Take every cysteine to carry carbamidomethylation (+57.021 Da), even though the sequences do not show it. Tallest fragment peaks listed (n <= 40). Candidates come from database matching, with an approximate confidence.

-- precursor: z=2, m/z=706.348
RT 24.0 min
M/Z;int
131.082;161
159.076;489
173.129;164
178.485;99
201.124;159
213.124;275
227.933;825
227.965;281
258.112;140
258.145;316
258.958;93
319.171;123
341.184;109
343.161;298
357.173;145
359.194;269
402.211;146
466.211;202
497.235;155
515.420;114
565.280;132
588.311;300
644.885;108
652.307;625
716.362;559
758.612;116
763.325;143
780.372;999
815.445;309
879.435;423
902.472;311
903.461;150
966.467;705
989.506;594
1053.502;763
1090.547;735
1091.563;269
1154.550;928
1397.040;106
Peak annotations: 319.171: y3, 466.211: y4, 565.280: y5, 652.307: y6, 780.372: y7, 879.435: y8, 966.467: y9, 1053.502: y10, 1154.550: y11, 159.076: b2, 258.145: b3, 359.194: b4, 402.211: y4-64, 588.311: y6-64, 815.445: y8-64, 902.472: y9-64, 989.506: y10-64, 1090.547: y11-64, 341.184: b4-18, 131.082: a2, 173.129: internal-VT-28, 201.124: internal-VT
Best hit: SAVTSSVQSVM(+15.99)GSR (confidence 0.99)
Mods: oxidation on M11
Monoisotopic mass: 1410.6773 Da
Matched intensity: 70%
Backbone bonds with an ion: 10 of 13
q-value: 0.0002
Measured neutral mass: 1410.681 Da
Order not fixed by the main ion series: S1-A2, G12-R14

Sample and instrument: The study covers Mus musculus and Heterocephalus glaber. The sample: extract: in-gel tryptic digest. Protease: trypsin. Acquired on Orbitrap Exploris 480 with HCD.